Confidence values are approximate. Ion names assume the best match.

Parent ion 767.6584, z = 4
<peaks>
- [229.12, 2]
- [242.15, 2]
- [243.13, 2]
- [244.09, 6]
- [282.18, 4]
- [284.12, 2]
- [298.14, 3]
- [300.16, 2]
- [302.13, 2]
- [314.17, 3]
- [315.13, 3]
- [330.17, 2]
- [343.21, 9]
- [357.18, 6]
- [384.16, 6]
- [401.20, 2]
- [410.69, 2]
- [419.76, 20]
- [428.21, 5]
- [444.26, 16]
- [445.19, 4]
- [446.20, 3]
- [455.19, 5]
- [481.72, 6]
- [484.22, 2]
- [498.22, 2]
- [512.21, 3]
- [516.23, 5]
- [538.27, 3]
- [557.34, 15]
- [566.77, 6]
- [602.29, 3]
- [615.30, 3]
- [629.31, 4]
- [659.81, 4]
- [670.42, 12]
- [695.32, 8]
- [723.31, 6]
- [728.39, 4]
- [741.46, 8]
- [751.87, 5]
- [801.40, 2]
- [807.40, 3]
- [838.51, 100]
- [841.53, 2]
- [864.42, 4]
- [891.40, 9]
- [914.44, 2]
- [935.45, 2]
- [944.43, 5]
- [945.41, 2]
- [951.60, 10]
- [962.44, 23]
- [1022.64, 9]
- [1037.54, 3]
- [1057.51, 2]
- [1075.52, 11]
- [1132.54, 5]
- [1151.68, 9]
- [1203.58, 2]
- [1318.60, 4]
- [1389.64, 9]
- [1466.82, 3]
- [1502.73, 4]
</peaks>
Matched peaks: 838.51 y8 | 962.44 b11 | 419.76 y8++ | 444.26 y4 | 557.34 y5 | 670.42 y6 | 1075.52 b12 | 951.60 y9 | 1389.64 b16 | 891.40 b10 | 1022.64 y10 | 1151.68 y11 | 343.21 y3 | 741.46 y7 | 357.18 internal LGAD | 244.09 internal GAD | 723.31 b8 | 384.16 b3 | 455.19 b4 | 1132.54 b13 | 944.43 b11-H2O | 1318.60 b15 | 282.18 internal ALP | 1502.73 b17 | 445.19 internal DSLE | 1466.82 y14 | 512.21 b5 | 315.13 internal GADA | 314.17 internal LEA | 1057.51 b12-H2O | 243.13 internal LE | 330.17 internal SLE | 401.20 internal SLEA | 242.15 internal ALG | 300.16 internal DAL | 1203.58 b14 | 484.22 a5 | 302.13 internal VDS | 284.12 internal VDS-H2O
Proposed sequence: YGYAGPGGPAALGADALVDSLEALPALLTPAR (99%)
Theoretical neutral mass: 3066.6026 Da | Precursor error: +0.6 ppm | Explained intensity: 80% | Cleavages seen: 22 of 31 | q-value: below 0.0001 | Protein's organism: Cupriavidus necator | Measured neutral mass: 3066.604 Da | Order taken from the database: Y1-Y3, P6-G8, P9-A10, D19-L21, P30-R32

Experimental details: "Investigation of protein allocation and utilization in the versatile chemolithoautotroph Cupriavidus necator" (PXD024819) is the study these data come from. Biological source: Cupriavidus necator H16. Recorded for this sample: strain: H16 (DSM 428); genome: GCA_000009285.2; material: whole cells; setting: chemostat steady state; medium: minimal medium, ammonium limitation (fructose carbon source); dilution rate: 0.25 per hour. The protease used was trypsin. Instrument and fragmentation method: Q Exactive HF, HCD.